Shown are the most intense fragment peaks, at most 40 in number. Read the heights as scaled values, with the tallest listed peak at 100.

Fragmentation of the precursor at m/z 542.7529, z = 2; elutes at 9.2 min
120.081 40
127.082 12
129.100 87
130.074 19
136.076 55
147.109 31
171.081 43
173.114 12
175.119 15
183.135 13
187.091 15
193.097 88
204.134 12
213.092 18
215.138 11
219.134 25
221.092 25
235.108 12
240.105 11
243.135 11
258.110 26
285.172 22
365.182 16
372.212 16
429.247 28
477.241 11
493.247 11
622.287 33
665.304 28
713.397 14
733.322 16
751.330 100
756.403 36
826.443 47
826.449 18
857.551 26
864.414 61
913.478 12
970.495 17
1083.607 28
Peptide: GYLEEQSMK
Conf.: 99%
Modifications: none
Molecular formula: C46H73N11O17S
Error: +0.5 ppm
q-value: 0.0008
Neutral mass: 1083.491 Da
What each peak is:
ion	m/z
y6	751.330
a2	193.097
y7	864.414
immonium Y	136.076
y5	622.287
b2	221.092
y3	365.182
y6-H2O	733.322
y4	493.247

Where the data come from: Proteolytic enzyme: trypsin.